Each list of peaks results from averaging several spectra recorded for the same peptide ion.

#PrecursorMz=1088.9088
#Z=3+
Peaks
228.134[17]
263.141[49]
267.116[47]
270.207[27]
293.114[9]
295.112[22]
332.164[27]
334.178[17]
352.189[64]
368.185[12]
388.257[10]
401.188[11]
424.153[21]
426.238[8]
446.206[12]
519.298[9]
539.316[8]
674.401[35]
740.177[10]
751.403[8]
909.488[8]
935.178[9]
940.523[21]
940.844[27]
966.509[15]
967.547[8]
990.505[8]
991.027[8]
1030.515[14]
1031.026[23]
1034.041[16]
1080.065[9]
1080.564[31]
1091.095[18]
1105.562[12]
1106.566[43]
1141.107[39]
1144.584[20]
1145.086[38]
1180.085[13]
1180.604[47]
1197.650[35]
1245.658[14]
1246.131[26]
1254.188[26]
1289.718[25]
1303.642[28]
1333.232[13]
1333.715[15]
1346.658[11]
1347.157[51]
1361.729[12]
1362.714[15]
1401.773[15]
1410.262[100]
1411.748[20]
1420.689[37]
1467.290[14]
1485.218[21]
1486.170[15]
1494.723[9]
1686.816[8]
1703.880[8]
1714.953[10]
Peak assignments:
- 388.26: y(4)
- 519.30: y(5) +M
- 1106.57: y(10)
- 1703.88: y(16)
- 1034.04: y(19)++ +SYL
- 1141.11: y(21)++ +TL
- 1197.65: y(22)++ +L
- 1254.19: y(23)++ +L
- 1289.72: y(24)++ +A
- 1333.23: y(25)++ +S
- 1361.73: y(26)++ +G
- 1410.26: y(27)++ +P
- 1467.29: y(28)++ +N
- 332.16: b(3) +SML
- 446.21: b(4) +N
- 1080.07: b(21)++
- 1245.66: y(23)-NH3++
- 1401.77: y(27)-NH3++
- 966.51: b(10)-H2O
- 334.18: internal YLG
- 426.24: internal PGSAL
- 539.32: internal PGSALL
- 1333.72: y(25)++ iso1
Possible sequences:
1) SMLNPGSALLTLSYLGAERAIPNYNVMGLAK (0.90)
Modifications: none
Monoisotopic mass: 3263.7046 Da
Intensity explained: 36%
Bond coverage: 13 of 30
Protein's organism: Escherichia coli
Residues the ladder does not order: S1-L3, T11-L12, S13-L15, G16-I21, P22-V26, G28-K31

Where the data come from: Taxonomy: Escherichia coli. Fragment ions were generated by HCD.